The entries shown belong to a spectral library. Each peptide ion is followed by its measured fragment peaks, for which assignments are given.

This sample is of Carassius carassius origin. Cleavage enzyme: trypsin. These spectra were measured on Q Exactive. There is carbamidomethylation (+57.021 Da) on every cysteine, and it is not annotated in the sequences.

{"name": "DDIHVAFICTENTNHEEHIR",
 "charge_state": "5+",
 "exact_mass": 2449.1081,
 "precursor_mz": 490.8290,
 "peak_list": [[798.37, 100, "b7+"], [1149.53, 75, "y9+"], [651.31, 70, "b6+"], [820.40, 45, "y6+"], [683.35, 44, "y5+"], [1278.58, 32, "y10+"], [266.19, 30], [481.20, 30, "b4+"], [566.76, 30, "y9-NH3++"], [580.27, 28, "b5+"], [649.62, 27], [690.32, 17, "y11++"], [631.28, 16, "y10-NH3++"], [554.30, 15, "y4+"], [175.12, 13, "y1+"], [418.61, 12], [425.27, 12, "y3+"], [264.07, 11], [899.47, 11], [568.33, 11], [664.32, 11], [546.76, 10], [162.40, 10], [622.31, 9], [850.36, 9], [630.79, 9, "y10-H2O++"], [508.22, 8], [622.78, 8], [419.26, 8], [518.25, 8, "y8++"], [381.42, 7], [429.19, 7], [462.97, 6], [288.20, 6, "y2+"], [358.17, 6], [186.12, 6], [244.02, 5], [262.27, 5], [220.34, 5], [212.01, 4], [185.06, 4], [167.76, 4], [152.80, 4], [179.12, 3], [159.85, 3]]}
How sure: 0.99

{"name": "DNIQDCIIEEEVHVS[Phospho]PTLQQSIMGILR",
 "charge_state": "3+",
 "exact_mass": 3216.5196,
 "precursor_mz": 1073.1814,
 "peak_list": [[230.08, 100, "b2+"], [1356.76, 98, "y12+"], [2649.35, 91, "y23-H3PO4+"], [2359.16, 61, "y20+"], [2747.32, 49, "y23+"], [1131.11, 45, "y20-H3PO4++"], [1045.58, 41, "y9+"], [343.16, 32, "b3+"], [2759.35, 29], [1525.86, 29], [1180.09, 25, "y20++"], [2247.07, 25], [2776.36, 25], [1430.16, 22], [917.53, 22, "y8+"], [650.38, 21], [789.46, 19, "y7+"], [1425.80, 19, "y13-H3PO4+"], [1524.83, 15], [1317.13, 15], [1523.77, 12, "y13+"], [589.35, 12, "y5+"], [1316.67, 11, "y22++"], [1123.56, 11, "y19++"], [458.31, 11, "y4+"], [418.80, 11], [1268.16, 10], [298.14, 10], [547.01, 10], [1158.67, 9, "y10+"], [1075.06, 9], [1114.56, 9, "y19-H2O++"], [162.59, 9], [1224.56, 9], [175.12, 9, "y1+"], [1187.65, 9, "y21-H3PO4++"], [1046.59, 8], [751.33, 8], [1066.58, 8], [276.07, 8, "int DC"], [1325.18, 8, "y23-H3PO4++"], [880.45, 8, "y15++"], [242.15, 8, "int IQ"], [842.34, 8, "b7-NH3+"], [212.07, 7, "b2-H2O+"], [1105.51, 7], [651.22, 7], [638.25, 7], [471.22, 7, "b4+"], [389.15, 7, "int DCI"], [213.05, 6, "b2-NH3+"], [357.18, 6, "int IQD"], [514.77, 6, "y9-NH3++"], [326.14, 6, "b3-NH3+"], [315.16, 6, "a3+"], [185.06, 5], [365.06, 5], [1374.16, 5, "y23++"], [387.10, 5], [288.20, 5, "y2+"], [202.08, 5, "a2+"], [330.90, 4], [280.13, 4], [162.54, 4]]}
How sure: 0.98

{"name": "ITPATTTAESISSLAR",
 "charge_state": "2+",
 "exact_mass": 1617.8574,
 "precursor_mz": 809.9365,
 "peak_list": [[1404.75, 100, "y14+"], [1386.71, 38, "y14-H2O+"], [1135.59, 35, "y11+"], [933.50, 35, "y9+"], [1034.54, 35, "y10+"], [1236.64, 33, "y12+"], [862.46, 27, "y8+"], [733.42, 17, "y7+"], [533.30, 11, "y5+"], [169.10, 9, "int PA"], [270.14, 8, "int TPA"], [1522.80, 7], [684.86, 7], [187.14, 5, "a2+"], [215.14, 5, "b2+"], [672.33, 4], [1307.66, 4, "y13+"], [650.11, 4], [1308.70, 4], [1442.22, 4], [646.39, 3, "y6+"], [418.70, 3], [1527.70, 3], [472.24, 3], [162.53, 3], [252.13, 3, "int TPA-H2O"], [175.12, 3, "y1+"], [859.39, 2], [353.18, 2], [272.17, 2], [454.23, 2], [732.37, 2], [226.12, 2], [371.19, 2, "int TPAT"], [429.89, 2], [201.12, 1, "int SI"], [337.66, 1], [284.27, 1], [162.54, 1], [222.68, 1], [240.10, 1], [185.09, 1], [175.57, 1]]}
How sure: 0.99